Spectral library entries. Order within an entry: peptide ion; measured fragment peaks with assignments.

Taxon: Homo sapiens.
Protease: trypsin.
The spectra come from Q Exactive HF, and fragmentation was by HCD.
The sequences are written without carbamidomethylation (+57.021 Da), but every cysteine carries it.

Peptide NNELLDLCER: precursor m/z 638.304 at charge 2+
101.07;17
101.16;11
102.06;13 (immonium E)
104.28;8
110.07;13
120.08;100
129.10;18
130.05;13
130.09;11
132.80;9
133.06;10
136.08;51
141.02;8
143.08;10
144.42;9
147.08;11
147.11;19
155.08;9
164.01;9
165.16;8
171.08;21
175.12;35 (y1)
182.08;15
184.07;32
185.09;10
185.16;12
197.13;9
199.18;15
201.12;10 (internal-LD-CO)
211.11;11
212.07;50 (b2-NH3)
212.10;13
212.59;19
212.60;13
216.10;16 (internal-NE-CO)
217.13;8
226.08;9 (internal-NE-H2O)
229.09;65 (b2)
229.12;47 (internal-LD)
235.11;12
244.09;10 (internal-NE)
263.14;31
324.08;12
341.11;37 (b3-NH3)
348.17;14
358.14;57 (b3)
377.19;21
392.15;9
437.17;9
447.23;11
464.19;11 (y3)
577.28;76 (y4)
628.34;34
692.30;69 (y5)
745.19;10
760.42;10
805.39;100 (y6)
827.35;12
918.47;53 (y7)
956.48;14
985.48;13
1047.52;17 (y8)
1051.61;10
Certainty: 0.99

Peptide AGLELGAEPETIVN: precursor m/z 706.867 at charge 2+
102.06;6 (immonium E)
120.08;12
129.07;3 (b2)
133.06;100 (y1)
136.08;3
143.12;6 (internal-GL-CO)
171.11;8 (internal-GL)
173.13;6
185.17;6 (internal-IV-CO)
187.14;6 (internal-TI-CO)
197.13;8 (internal-TI-H2O)
199.11;3 (internal-EP-CO)
201.12;5
213.16;3 (internal-IV)
215.10;14 (y2-NH3)
215.14;9 (internal-TI)
227.10;21 (internal-EP)
229.16;16
232.13;48 (y2)
242.15;23 (b3)
243.13;16 (internal-LE)
258.11;6 (internal-GAE)
263.14;3
300.16;12 (internal-GLE)
310.14;25 (internal-PET-H2O)
314.21;3 (internal-TIV)
325.19;5
326.17;3
328.15;25 (internal-PET)
343.20;6 (a4)
353.18;10 (b4-H2O)
371.19;24 (b4)
395.23;6
397.21;6
413.24;14 (internal-GLEL)
421.17;6
423.22;10
438.27;3
439.18;8
439.26;9
441.23;13 (internal-PETI)
456.28;3 (a5)
481.24;5
482.23;3
484.28;10 (b5)
499.25;8
540.30;8 (internal-PETIV)
541.30;7 (b6)
552.27;3
567.24;3
567.31;3
610.28;3
612.34;14 (b7)
628.29;8
670.34;6
672.36;9 (y6)
680.33;6
698.33;5
713.38;7 (a8)
723.37;11 (b8-H2O)
741.38;35 (b8)
793.41;7
1050.51;11 (b11-H2O)
1068.52;8 (b11)
Certainty: 0.99

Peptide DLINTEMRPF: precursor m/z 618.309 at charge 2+
101.07;9
120.08;47 (immonium F)
120.63;7
129.10;8
130.05;8
133.06;49
135.56;7
136.08;34
150.36;8
159.09;9
171.33;8
178.07;7
183.11;9
188.07;17
188.19;8
201.12;100 (a2)
205.10;13
212.51;15
212.52;7
212.54;10
216.10;8 (internal-NT)
228.13;8 (internal-IN)
229.12;45 (b2)
263.14;57 (y2)
337.30;8
427.17;8
550.28;16 (y4)
630.66;9
679.32;10 (y5)
714.43;8
780.37;8 (y6)
877.39;14 (y7-NH3)
894.41;56 (y7)
Certainty: 0.99

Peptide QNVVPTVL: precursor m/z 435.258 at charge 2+
108.10;15
120.08;64
132.10;71 (y1)
147.03;16
181.10;16
212.57;22
212.60;19
225.53;15
231.17;17 (y2)
236.14;16
243.11;26 (b2)
295.96;14
325.15;19 (b3-NH3)
342.18;97 (b3)
351.10;13
395.85;16
423.20;13
423.23;19 (b4-H2O)
441.25;57 (b4)
457.49;15
472.25;15
541.35;100
Certainty: 0.99